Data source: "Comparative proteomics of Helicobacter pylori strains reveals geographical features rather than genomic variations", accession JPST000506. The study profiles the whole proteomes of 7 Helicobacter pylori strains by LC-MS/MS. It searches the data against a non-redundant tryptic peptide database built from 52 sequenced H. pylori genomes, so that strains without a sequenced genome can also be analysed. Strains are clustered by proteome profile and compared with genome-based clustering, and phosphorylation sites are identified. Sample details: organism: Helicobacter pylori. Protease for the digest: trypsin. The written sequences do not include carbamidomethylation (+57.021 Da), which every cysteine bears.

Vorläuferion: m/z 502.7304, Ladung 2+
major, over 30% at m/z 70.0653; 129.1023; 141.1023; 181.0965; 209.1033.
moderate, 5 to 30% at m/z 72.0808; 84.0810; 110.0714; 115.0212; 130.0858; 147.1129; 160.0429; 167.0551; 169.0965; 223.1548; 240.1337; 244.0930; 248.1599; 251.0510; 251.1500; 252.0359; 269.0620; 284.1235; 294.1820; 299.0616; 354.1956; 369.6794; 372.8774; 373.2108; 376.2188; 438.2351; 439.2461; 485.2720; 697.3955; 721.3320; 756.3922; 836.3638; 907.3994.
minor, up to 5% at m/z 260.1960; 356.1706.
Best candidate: PADSEEQTK 0.99
Molecular formula: C40H65N11O19 | Calculated monoisotopic mass: 1003.4458 Da | Precursor mass error: +0.4 ppm | Explained intensity: 46% | Bond coverage: 6 of 8 | Source protein: Fumarate reductase flavoprotein subunit (frdA, Q9ZMP0) | Position in protein: 357-365 | Organism: Helicobacter pylori | Measured neutral mass: 1003.446 Da | Peptide ends: one end was not made by the enzyme | Order not fixed by the main ion series: S4-E6
Assigned peaks:
imm(P) 70.0653
y1-H2O 129.1023
a2 141.1023
y1 147.1129
y7 836.3638
b2 169.0965
y8 907.3994
imm(K-NH3) 84.0810
y2 248.1599
y1-NH3 130.0858
b3 284.1235
y6 721.3320
y3 376.2188